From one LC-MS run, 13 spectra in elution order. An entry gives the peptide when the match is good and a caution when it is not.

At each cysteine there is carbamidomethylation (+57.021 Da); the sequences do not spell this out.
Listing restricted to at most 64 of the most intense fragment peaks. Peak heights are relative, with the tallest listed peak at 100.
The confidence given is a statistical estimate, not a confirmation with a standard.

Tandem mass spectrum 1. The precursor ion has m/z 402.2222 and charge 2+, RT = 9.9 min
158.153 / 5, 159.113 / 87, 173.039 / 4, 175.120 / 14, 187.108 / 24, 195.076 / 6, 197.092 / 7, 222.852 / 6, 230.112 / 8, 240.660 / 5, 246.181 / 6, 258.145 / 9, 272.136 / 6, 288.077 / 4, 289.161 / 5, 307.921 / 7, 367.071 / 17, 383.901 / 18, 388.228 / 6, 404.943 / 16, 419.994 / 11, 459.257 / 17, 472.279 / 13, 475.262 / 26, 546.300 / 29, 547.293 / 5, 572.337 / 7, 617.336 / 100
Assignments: none made
Proposed sequence: unknown

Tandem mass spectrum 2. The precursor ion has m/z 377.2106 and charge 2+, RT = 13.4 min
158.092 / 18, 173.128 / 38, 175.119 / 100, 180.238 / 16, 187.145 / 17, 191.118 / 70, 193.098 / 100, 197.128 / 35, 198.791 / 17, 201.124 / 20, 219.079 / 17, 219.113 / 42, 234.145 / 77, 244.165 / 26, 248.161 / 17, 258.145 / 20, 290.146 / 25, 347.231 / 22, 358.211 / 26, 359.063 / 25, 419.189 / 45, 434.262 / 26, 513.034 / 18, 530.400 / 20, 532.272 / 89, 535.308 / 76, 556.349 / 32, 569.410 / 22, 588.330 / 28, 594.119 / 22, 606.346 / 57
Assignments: 234.145 y2, 347.231 y3, 434.262 y4, 535.308 y5, 606.346 y6, 219.113 b2, 588.330 y6-H2O, 191.118 a2
Proposed sequence: FATSLSK
Confidence: highly likely
Formula: C34H56N8O11
Matched intensity: 34%

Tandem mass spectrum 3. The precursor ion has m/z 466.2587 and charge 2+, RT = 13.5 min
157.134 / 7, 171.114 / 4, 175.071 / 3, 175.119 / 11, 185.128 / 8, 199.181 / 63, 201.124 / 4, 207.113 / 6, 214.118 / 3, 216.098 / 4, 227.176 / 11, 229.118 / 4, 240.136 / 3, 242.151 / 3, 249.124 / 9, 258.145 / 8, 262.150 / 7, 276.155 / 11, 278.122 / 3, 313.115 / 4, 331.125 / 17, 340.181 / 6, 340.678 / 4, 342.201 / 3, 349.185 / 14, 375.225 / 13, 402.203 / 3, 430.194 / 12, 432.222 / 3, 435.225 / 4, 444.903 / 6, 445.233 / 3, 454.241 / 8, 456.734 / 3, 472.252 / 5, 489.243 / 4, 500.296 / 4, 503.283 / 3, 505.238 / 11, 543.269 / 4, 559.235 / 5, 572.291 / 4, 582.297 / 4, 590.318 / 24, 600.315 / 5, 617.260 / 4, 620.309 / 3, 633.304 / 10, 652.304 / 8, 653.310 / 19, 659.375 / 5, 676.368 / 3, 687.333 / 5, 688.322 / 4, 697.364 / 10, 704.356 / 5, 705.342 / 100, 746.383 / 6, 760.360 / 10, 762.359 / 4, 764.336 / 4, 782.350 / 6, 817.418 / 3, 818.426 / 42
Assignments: 276.155 y2, 375.225 y3, 503.283 y4, 590.318 y5, 705.342 y6, 818.426 y7, 227.176 b2, 342.201 b3, 258.145 y2-H2O, 687.333 y6-H2O, 688.322 y6-NH3, 199.181 a2, 201.124 internal LD-CO, 216.098 internal SQ, 229.118 internal LD, 313.115 internal DSQ-H2O, 331.125 internal DSQ, 430.194 internal DSQV
Proposed sequence: LLDSQVEK
Confidence: highly likely
Formula: C40H70N10O15
Matched intensity: 56%
From protein: Protein DETOXIFICATION (LOC104224190, A0A1U7WIL1)

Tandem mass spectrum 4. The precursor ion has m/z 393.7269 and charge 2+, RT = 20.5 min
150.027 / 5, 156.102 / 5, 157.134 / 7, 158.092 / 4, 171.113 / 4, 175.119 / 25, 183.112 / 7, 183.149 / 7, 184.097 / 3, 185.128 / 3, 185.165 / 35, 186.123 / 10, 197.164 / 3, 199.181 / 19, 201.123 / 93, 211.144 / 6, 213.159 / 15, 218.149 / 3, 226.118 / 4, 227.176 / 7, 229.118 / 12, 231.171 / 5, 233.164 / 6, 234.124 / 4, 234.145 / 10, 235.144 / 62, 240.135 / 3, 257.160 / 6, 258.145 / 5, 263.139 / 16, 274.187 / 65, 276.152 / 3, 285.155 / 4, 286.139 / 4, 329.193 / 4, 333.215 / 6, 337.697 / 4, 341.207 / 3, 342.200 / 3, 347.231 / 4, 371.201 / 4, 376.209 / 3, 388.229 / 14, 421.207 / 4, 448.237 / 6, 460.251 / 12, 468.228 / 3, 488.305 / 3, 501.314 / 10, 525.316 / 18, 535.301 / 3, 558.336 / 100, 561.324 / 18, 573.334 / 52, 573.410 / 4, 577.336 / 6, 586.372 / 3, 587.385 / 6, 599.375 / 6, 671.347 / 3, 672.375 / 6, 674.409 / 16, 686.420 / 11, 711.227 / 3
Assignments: 175.119 y1, 274.187 y2, 388.229 y3, 501.314 y4, 558.336 y5, 229.118 b2, 286.139 b3, 158.092 y1-NH3, 257.160 y2-NH3, 371.201 y3-NH3, 201.123 a2, 258.145 a3, 171.113 internal LG, 285.155 internal GIN
Proposed sequence: DLGINVR
Confidence: more likely than not

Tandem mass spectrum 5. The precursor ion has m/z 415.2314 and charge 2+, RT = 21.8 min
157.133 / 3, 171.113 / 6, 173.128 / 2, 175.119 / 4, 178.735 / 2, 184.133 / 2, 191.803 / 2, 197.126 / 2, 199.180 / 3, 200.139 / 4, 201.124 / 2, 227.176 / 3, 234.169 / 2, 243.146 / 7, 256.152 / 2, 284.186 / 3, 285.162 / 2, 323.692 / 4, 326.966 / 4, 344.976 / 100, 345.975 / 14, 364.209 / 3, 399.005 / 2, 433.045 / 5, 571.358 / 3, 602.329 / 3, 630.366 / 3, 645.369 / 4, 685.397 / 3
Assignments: none made
Proposed sequence: none found

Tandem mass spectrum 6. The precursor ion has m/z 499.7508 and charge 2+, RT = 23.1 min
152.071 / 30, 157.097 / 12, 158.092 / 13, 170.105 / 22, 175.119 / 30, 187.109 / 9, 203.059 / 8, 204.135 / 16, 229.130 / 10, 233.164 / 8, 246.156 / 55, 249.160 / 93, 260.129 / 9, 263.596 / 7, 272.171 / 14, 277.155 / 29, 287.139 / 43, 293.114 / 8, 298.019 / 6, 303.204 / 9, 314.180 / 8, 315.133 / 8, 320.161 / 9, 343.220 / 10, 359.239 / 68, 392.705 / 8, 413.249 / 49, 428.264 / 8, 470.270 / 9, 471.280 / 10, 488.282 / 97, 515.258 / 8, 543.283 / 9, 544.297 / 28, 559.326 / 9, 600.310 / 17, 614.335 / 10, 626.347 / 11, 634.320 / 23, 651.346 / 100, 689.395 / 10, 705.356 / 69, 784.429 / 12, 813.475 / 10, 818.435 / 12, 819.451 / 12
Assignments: none made
Proposed sequence: unassigned

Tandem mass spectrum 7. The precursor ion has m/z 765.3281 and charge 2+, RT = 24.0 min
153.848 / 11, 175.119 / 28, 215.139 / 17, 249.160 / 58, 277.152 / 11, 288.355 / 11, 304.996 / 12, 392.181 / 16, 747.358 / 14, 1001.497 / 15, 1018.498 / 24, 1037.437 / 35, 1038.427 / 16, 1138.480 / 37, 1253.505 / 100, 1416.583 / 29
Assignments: none made
Proposed sequence: no reliable match

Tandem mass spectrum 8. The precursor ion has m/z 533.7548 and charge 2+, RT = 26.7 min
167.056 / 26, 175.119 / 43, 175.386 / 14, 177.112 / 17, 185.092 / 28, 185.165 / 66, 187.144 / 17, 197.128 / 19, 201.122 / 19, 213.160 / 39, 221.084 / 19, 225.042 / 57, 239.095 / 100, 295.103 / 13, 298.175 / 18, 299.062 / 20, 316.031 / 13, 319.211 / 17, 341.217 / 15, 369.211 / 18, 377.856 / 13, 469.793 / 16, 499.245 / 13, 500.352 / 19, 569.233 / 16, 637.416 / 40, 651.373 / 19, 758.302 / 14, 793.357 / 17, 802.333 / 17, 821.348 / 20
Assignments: none made
Proposed sequence: no confident match

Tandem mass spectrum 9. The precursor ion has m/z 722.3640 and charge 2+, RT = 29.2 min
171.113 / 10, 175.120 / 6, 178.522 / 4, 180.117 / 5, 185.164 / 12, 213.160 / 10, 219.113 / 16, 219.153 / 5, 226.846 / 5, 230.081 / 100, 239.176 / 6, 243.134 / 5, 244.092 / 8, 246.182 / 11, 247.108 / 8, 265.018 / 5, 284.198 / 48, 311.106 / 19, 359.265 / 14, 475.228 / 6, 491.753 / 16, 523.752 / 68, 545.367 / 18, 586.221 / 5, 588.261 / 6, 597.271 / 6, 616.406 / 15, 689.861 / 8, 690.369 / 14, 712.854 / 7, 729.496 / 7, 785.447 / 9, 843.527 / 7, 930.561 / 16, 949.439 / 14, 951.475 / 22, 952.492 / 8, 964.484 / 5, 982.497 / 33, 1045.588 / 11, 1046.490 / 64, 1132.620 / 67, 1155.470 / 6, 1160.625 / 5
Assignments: none made
Proposed sequence: not identified

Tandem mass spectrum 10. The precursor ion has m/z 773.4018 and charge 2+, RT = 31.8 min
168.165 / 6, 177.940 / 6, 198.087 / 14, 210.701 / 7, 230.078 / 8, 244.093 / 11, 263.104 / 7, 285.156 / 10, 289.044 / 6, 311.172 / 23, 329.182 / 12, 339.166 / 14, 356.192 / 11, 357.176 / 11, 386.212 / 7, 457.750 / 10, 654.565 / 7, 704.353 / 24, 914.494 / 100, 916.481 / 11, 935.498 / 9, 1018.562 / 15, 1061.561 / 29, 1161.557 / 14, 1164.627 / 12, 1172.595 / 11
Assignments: 704.353 y6, 914.494 y8, 457.750 y8(2+), 1061.561 y9, 244.093 b3, 357.176 b4, 1172.595 y10-NH3, 339.166 b4-H2O, 329.182 a4, 230.078 internal ND, 356.192 internal GGLQ
Proposed sequence: EGGLQFPITNDNIK
Confidence: highly likely
Formula: C68H108N18O23
Matched intensity: 61%

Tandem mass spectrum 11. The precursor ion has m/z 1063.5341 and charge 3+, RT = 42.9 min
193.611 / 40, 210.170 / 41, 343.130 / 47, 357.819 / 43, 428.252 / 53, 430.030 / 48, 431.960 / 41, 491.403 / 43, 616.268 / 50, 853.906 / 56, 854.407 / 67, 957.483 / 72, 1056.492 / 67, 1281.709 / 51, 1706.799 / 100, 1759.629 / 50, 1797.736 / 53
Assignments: none made
Proposed sequence: not identified

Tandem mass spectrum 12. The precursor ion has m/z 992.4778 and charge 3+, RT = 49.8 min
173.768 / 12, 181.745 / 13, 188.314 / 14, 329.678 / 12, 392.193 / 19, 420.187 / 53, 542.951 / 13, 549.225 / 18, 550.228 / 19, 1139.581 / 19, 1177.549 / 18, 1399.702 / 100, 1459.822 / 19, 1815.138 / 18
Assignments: none made
Proposed sequence: unidentified

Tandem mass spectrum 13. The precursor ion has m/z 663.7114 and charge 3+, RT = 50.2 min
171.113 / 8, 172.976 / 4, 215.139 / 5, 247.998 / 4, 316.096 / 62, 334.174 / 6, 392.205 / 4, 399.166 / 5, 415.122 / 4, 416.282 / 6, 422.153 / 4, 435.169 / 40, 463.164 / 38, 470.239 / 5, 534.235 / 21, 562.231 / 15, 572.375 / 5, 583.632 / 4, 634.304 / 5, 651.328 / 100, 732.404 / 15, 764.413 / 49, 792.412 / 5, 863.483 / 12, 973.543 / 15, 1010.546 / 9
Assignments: 416.282 y4, 572.375 y6, 732.404 y7, 973.543 y10, 171.113 b2
Proposed sequence: AVGYIIAQSLGAICGVGLVK
Confidence: highly likely
Formula: C90H153N23O25S
Matched intensity: 11%

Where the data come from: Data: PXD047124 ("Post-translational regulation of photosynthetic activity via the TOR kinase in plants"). Organism: Nicotiana benthamiana. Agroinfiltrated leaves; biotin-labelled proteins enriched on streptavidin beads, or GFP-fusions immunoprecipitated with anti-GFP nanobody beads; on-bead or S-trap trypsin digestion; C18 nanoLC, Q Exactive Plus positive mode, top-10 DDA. Sample details: material: leaf; treatment: biotin labelling; extract: streptavidin enrichment of biotinylated proteins. The proteins were cleaved with trypsin. Ions fragmented via HCD.